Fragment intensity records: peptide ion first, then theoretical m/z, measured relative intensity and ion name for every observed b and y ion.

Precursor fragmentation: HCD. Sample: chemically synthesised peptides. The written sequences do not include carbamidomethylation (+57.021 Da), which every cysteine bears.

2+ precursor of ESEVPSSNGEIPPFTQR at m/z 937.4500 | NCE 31
745.399 1.000 (y6), 1429.707 0.536 (y13), 346.124 0.244 (b3)
858.483 0.112 (y7), 715.357 0.093 (y13++), 1044.547 0.090 (y9)
1245.622 0.077 (y11), 648.346 0.075 (y5), 1332.654 0.066 (y12)
1158.590 0.064 (y10), 404.225 0.045 (y3), 175.119 0.037 (y1)
217.082 0.035 (b2), 445.193 0.024 (b4), 987.526 0.023 (y8)
303.178 0.023 (y2), 764.891 0.017 (y14++), 551.294 0.011 (y4)
1016.417 0.010 (b10), 1528.775 0.008 (y14), 1129.501 0.008 (b11)

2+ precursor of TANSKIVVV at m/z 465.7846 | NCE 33
714.414 1.000 (b7), 118.086 0.878 (y1), 173.092 0.737 (b2)
615.346 0.720 (b6), 217.155 0.500 (y2), 502.262 0.376 (b5)
374.167 0.162 (b4), 813.483 0.156 (b8), 287.135 0.116 (b3)
758.477 0.108 (y7)

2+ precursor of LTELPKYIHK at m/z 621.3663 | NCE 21
785.467 1.000 (y6), 548.313 0.557 (b9++), 457.266 0.521 (b4)
147.113 0.503 (y1), 514.300 0.387 (y8++), 344.182 0.384 (b3)
1027.594 0.196 (y8), 898.551 0.179 (y7), 215.139 0.178 (b2)
564.824 0.171 (y9++), 1095.620 0.157 (b9), 284.172 0.123 (y2)

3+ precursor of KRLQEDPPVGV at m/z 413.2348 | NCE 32
434.238 1.000 (b7++), 175.108 0.708 (y2), 770.416 0.632 (b6)
118.086 0.553 (y1), 867.468 0.479 (b7), 385.711 0.422 (b6++)
482.764 0.379 (b8++), 655.389 0.185 (b5), 328.198 0.096 (b5++)
532.298 0.074 (b9++), 560.809 0.062 (b10++), 526.346 0.041 (b4)
285.203 0.014 (b2)

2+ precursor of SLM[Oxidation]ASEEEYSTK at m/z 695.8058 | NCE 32
1043.453 1.000 (y9), 972.416 0.981 (y8), 335.193 0.425 (y3)
498.256 0.413 (y4), 201.123 0.400 (b2), 348.159 0.389 (b3)
885.384 0.363 (y7), 1190.488 0.312 (y10), 756.341 0.300 (y6)
627.298 0.245 (y5), 595.748 0.177 (y10++), 248.160 0.176 (y2)
147.113 0.117 (y1), 419.196 0.079 (b4), 506.228 0.028 (b5)
652.290 0.021 (y11++), 764.313 0.009 (b7), 486.711 0.009 (y8++)
443.195 0.009 (y7++)

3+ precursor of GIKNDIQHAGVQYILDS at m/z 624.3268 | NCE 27
712.868 1.000 (b13++), 769.410 0.638 (b14++), 769.420 0.638 (b7)
631.336 0.539 (b12++), 221.077 0.282 (y2), 825.952 0.200 (b15++)
883.465 0.094 (b16++), 334.161 0.090 (y3), 106.050 0.086 (y1)
567.307 0.054 (b11++), 641.362 0.017 (b6), 1133.606 0.015 (b11)
447.245 0.014 (y4), 906.479 0.012 (b8), 528.278 0.012 (b5)
171.113 0.012 (b2), 517.773 0.011 (b10++), 489.262 0.010 (b9++)
977.516 0.009 (b9), 413.251 0.008 (b4), 1261.665 0.008 (b12)
907.476 0.005 (y16++), 453.743 0.005 (b8++), 610.308 0.005 (y5)
299.208 0.004 (b3)

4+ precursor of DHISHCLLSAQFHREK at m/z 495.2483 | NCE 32
558.301 1.000 (y9++), 253.093 0.972 (b2), 375.653 0.824 (b6++)
501.759 0.731 (y8++), 147.113 0.678 (y1), 614.844 0.667 (y10++)
569.315 0.544 (y4), 716.384 0.541 (y5), 694.859 0.509 (y11++)
538.272 0.480 (y13+++), 575.967 0.320 (y14+++), 285.161 0.306 (y4++)
366.177 0.290 (b3), 432.195 0.257 (b7++), 1002.512 0.250 (y8)
509.261 0.211 (y12+++), 432.257 0.208 (y3), 488.737 0.207 (b8++)
295.638 0.195 (b5++), 532.253 0.184 (b9++), 453.209 0.184 (b4)
458.243 0.180 (y7++), 611.293 0.166 (b15+++), 590.268 0.162 (b5)
358.696 0.123 (y5++), 568.279 0.107 (b14+++), 276.155 0.087 (y2)
915.480 0.086 (y7), 750.299 0.077 (b6), 863.383 0.069 (b7)
1115.596 0.063 (y9)

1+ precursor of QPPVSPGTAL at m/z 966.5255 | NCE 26
458.261 1.000 (y5), 545.293 0.311 (y6), 741.414 0.184 (y8)
838.467 0.133 (y9), 835.431 0.105 (b9), 509.272 0.092 (b5)
764.394 0.037 (b8), 226.119 0.026 (b2)

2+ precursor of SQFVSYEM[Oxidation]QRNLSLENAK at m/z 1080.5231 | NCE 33
216.098 1.000 (b2), 363.166 0.603 (b3), 332.193 0.273 (y3)
218.150 0.178 (y2), 461.235 0.135 (y4), 661.352 0.134 (y6)
147.113 0.133 (y1), 462.235 0.092 (b4), 574.320 0.090 (y5)
1698.812 0.064 (y14), 1044.580 0.062 (y9), 549.267 0.041 (b5)
899.444 0.038 (y15++), 1172.638 0.032 (y10), 888.479 0.031 (y8)
972.978 0.031 (y16++), 850.409 0.029 (b14++), 1611.780 0.029 (y13)
849.909 0.029 (y14++), 1448.716 0.026 (y12), 774.436 0.024 (y7)

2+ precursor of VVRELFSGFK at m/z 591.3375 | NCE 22
1035.562 1.000 (b9), 147.113 0.899 (y1), 888.494 0.638 (b8)
744.440 0.282 (b6), 351.203 0.250 (y3), 294.181 0.220 (y2)
438.235 0.212 (y4), 831.472 0.168 (b7), 585.303 0.164 (y5)
597.372 0.164 (b5), 355.245 0.144 (b3), 827.430 0.139 (y7)
444.751 0.109 (b8++), 541.803 0.107 (y9++), 518.285 0.106 (b9++)
698.387 0.096 (y6), 492.269 0.075 (y8++), 199.144 0.060 (b2)

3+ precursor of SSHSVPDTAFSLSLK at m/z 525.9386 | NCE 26
694.413 1.000 (y6), 547.345 0.473 (y5), 498.231 0.244 (b5)
765.451 0.232 (y7), 406.183 0.174 (b8++), 882.395 0.153 (b9)
811.358 0.142 (b8), 347.710 0.135 (y6++), 710.310 0.125 (b7)
460.313 0.096 (y4), 347.229 0.086 (y3), 441.701 0.081 (b9++)
866.498 0.062 (y8), 147.113 0.052 (y1), 399.162 0.048 (b4)
539.793 0.047 (y10++), 260.197 0.035 (y2), 383.229 0.030 (y7++)
312.130 0.030 (b3), 981.525 0.026 (y9), 355.659 0.021 (b7++)
298.145 0.011 (b6++), 433.753 0.009 (y8++), 515.235 0.008 (b10++)
274.176 0.006 (y5++)

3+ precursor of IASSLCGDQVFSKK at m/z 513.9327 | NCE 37
908.484 1.000 (y8), 1068.514 0.941 (y9), 509.308 0.819 (y4)
362.240 0.555 (y3), 185.128 0.535 (b2), 534.761 0.526 (y9++)
608.377 0.290 (y5), 147.113 0.275 (y1), 736.435 0.265 (y6)
275.208 0.245 (y2), 591.303 0.191 (y10++), 851.462 0.172 (y7)
678.335 0.165 (y12++), 1181.598 0.135 (y10), 634.819 0.124 (y11++)
359.193 0.100 (b4), 713.853 0.078 (y13++), 1268.630 0.053 (y11)
272.160 0.042 (b3), 472.277 0.031 (b5), 454.745 0.028 (y8++)
368.721 0.013 (y6++), 426.235 0.012 (y7++), 632.307 0.012 (b6)
255.158 0.010 (y4++), 804.356 0.010 (b8)